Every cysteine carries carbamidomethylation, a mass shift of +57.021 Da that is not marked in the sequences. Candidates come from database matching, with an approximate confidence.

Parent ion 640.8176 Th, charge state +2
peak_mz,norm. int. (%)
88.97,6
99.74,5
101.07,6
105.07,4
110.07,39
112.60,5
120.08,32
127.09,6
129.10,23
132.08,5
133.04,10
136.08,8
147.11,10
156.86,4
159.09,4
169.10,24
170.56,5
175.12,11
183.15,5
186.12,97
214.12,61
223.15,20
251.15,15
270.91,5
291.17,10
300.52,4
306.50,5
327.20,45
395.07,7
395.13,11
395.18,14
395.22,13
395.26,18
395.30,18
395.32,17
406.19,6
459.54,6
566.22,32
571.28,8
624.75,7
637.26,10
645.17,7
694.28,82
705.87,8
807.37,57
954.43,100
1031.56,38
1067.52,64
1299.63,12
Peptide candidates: {"NVLFIGACDSGK": "99%"}
Modifications: only the fixed ones
Formula: C55H89N15O18S
Theoretical neutral mass: 1279.6231 Da
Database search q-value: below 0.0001
From protein: ADP-ribosylation factor-related protein 1 (A0A5K4EA31)
Position in protein: 32-43
Protein's organism: Schistosoma mansoni
Neutral mass: 1279.621 Da
Stretches of unproven order: N1-V2, S10-G11
Fragment matches: 954.43 (y_9), 186.12 (a_2), 694.28 (y_7), 1067.52 (y_10), 214.12 (b_2), 807.37 (y_8), 327.20 (b_3), 566.22 (y_5), 120.08 (imm F), 129.10 (y_1-H2O), 395.18 (y_8-H2O^2), 637.26 (y_6), 147.11 (y_1), 133.04 (imm C(cam)), 291.17 (y_3), 406.19 (y_4)

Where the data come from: The origin of the sample is Schistosoma mansoni. Sample conditions: material: esophageal fragment of adult worm; time: adult, 45 days after mouse infection. Protease for the digest: trypsin. The spectra were recorded on Q Exactive HF.